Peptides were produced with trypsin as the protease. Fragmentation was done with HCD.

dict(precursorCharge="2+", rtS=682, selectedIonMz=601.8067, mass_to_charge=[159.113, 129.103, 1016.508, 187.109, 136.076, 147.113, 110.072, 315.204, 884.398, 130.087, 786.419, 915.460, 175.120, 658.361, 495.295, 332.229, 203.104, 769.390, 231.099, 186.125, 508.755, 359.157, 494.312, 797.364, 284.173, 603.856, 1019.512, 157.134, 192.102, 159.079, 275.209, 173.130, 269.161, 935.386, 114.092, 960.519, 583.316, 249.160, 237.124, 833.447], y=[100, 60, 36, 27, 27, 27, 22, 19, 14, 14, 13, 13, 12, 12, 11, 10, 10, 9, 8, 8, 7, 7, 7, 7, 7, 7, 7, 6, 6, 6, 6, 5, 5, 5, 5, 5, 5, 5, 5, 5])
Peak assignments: 147.113 is y1+ +K, 275.209 is y2+ +K, 332.229 is y3+ +G, 495.295 is y4+ +Y, 658.361 is y5+ +Y, 786.419 is y6+ +Q, 915.460 is y7+ +E, 1016.508 is y8+ +T, 508.755 is y8++, 187.109 is b2+ +SV, 129.103 is y1-H2O+, 130.087 is y1-NH3+, 315.204 is y3-NH3+, 769.390 is y6-NH3+, 159.113 is a2+, 186.125 is int. GK, 203.104 is int. TE-CO, 231.099 is int. TE, 359.157 is int. TEQ, 136.076 is immonium Y
Putative peptide: SVTEQYYGKK (confidence 0.99)
Molecular formula: C54H83N13O18
Monoisotopic mass: 1201.5979 Da
Matched intensity: 74%
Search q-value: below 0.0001
Precursor neutral mass: 1201.599 Da